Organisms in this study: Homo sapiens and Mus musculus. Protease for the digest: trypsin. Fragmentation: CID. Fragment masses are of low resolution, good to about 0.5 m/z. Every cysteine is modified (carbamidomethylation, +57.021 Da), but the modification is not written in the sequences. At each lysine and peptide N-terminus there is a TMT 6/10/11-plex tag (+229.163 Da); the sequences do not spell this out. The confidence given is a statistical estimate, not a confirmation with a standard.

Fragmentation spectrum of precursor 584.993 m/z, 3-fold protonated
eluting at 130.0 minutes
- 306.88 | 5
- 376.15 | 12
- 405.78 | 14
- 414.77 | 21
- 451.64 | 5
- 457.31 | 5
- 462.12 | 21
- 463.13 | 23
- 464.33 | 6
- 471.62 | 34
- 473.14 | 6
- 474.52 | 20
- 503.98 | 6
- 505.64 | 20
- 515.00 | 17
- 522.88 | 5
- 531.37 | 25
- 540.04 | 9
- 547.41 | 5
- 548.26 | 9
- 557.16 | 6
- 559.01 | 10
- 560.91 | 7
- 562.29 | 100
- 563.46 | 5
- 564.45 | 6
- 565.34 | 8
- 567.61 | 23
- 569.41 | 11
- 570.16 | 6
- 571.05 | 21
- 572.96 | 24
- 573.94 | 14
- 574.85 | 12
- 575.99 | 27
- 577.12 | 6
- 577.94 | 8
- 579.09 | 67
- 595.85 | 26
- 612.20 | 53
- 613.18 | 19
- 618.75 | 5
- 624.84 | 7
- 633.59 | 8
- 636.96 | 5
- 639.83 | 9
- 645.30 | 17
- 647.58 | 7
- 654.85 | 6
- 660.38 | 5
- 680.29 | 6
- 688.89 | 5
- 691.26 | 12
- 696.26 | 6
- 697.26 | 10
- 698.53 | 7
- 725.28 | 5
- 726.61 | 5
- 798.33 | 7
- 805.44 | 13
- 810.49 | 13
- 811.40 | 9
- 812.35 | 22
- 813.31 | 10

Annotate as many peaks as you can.
612.20: y(5), 725.28: y(6), 812.35: y(7), 463.13: y(8)(2+), 414.77: b(5)(2+), 471.62: b(6)(2+), 515.00: y(4) or b(7)(2+), 571.05: y(10)(2+) or b(8)(2+), 579.09: precursor-18(3+), 813.31: y(7)+i

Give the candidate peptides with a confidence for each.
#1 HDMNTLSLPLNIR (0.95)

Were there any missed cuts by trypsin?
It has none.